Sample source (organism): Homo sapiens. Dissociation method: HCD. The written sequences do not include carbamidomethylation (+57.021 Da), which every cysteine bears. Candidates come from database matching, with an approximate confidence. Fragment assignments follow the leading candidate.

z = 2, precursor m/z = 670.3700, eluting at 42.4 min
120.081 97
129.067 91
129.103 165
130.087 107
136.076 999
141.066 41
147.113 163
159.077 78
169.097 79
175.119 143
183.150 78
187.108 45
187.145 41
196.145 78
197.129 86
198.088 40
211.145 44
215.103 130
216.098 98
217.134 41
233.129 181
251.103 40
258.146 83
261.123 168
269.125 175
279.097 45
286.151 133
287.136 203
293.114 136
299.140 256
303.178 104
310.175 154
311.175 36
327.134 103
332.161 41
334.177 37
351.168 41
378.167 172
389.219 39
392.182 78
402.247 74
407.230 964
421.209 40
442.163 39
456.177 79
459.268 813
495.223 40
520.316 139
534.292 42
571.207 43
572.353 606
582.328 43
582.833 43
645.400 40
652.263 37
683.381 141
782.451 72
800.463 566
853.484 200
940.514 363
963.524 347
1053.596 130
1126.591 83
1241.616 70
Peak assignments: y1 +K = 147.113, y2 +Y = 310.175, y3 +P = 407.230, y4 +L = 520.316, y5 +Y = 683.381, y7 +GL = 853.484, y8 +S = 940.514, y9 +I = 1053.596, b2 +AS = 159.077, b3 +Q = 287.136, y1-H2O = 129.103, y1-NH3 = 130.087, y3-H2O = 389.219, y10-H2O^2 = 582.328, b2-H2O = 141.066, b3-H2O = 269.125, int ISG = 258.146, int GLY = 334.177, int SGLY = 421.209, imm(Y) = 136.076, y10-H2O^2 iso1 = 582.833
Peptide: ASQISGLYLPYK
How sure: firm, 99%
Formula: C63H98N14O18
Monoisotopic mass: 1338.7184 Da
Explained intensity: 44%
Backbone bonds with an ion: 9 of 11
Protein's organism: Homo sapiens
Neutral mass: 1338.725 Da
Residues the ladder does not order: A1-S2, G6-L7